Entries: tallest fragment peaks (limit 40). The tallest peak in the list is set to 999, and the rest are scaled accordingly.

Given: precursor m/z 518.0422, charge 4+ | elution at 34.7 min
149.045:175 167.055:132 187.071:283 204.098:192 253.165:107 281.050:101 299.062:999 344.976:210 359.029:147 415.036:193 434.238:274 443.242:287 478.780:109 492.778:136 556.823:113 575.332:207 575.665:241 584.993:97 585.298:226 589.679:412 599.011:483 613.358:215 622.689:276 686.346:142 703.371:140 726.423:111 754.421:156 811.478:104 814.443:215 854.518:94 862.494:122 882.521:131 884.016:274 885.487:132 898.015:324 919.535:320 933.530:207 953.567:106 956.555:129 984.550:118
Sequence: LREGETKAVKTVRTPGAAAN
How sure: good
Mods: none; Monoisotopic mass: 2068.1389 Da; Intensity explained: 51%; Bond coverage: 9 of 19; Measured neutral mass: 2068.140 Da
Peak identities:
187.071  y2-NH3
204.098  y2
253.165  b2-NH3
434.238  b8-H2O++
443.242  b8++
492.778  b9++
556.823  b10++
575.332  b16+++
575.665  b16+++ 13C
585.298  b5
599.011  b17+++
622.689  b18+++
686.346  b6
726.423  b13-NH3++
814.443  b7
862.494  b16++
885.487  b8
898.015  b17++
933.530  b18++
956.555  a9
984.550  b9

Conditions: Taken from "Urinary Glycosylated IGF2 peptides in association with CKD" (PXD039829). The biological source of the sample is Homo sapiens. Experimental condition: material: urine; method: CE-MS/MS, Orbitrap Velos, positive mode, HCD. The peptides under study were measured in the absence of a protease digestion step.